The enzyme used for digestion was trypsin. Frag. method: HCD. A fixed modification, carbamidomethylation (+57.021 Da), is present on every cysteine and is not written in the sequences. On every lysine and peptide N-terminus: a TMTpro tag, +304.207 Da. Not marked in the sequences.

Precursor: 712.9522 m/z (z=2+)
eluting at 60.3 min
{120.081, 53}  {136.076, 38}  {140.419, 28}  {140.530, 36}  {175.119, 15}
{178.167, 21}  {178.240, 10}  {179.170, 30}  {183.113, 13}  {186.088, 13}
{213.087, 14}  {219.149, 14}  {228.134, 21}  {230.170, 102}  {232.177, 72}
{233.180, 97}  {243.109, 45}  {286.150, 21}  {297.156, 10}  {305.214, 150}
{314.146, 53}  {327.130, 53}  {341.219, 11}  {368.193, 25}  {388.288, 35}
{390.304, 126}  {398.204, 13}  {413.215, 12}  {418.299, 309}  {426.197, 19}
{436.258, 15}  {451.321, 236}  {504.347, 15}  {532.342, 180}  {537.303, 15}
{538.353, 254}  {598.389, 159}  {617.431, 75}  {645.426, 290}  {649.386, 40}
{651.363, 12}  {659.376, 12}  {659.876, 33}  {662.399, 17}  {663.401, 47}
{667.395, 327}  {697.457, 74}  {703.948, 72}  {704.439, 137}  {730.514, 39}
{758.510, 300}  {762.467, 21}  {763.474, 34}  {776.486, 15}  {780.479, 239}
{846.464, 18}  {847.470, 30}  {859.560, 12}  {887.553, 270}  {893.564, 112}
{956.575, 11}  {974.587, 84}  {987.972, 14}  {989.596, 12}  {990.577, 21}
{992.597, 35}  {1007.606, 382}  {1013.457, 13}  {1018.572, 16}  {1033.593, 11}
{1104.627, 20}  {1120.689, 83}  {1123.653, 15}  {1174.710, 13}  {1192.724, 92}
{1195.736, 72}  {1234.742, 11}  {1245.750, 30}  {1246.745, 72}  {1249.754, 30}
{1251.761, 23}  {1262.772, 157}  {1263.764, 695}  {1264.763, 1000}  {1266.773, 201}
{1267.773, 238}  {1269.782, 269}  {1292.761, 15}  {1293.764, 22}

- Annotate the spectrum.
  451.321 is y1 +K, 538.353 is y2 +S, 667.395 is y3 +E, 780.479 is y4 +L, 893.564 is y5 +L, 1007.606 is y7 +GG, 418.299 is b1 +L, 532.342 is b3 +GG, 645.426 is b4 +L, 758.510 is b5 +L, 887.553 is b6 +E, 974.587 is b7 +S, 649.386 is y3-H2O, 762.467 is y4-H2O, 989.596 is y7-H2O, 990.577 is y7-NH3, 956.575 is b7-H2O, 390.304 is a1, 504.347 is a3, 617.431 is a4, 730.514 is a5, 859.560 is a6, 703.948 is parent-H2O²⁺, 704.439 is parent-NH3²⁺, 228.134 is internal GGL, 341.219 is internal GGLL, 305.214 is cleaved tag

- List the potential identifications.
  LGGLLESK
How sure: 0.99

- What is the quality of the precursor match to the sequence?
  The computed m/z is 712.9521; the error is therefore +0.2 ppm.

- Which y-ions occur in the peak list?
  y1, y2, y3, y4, y5 and y7.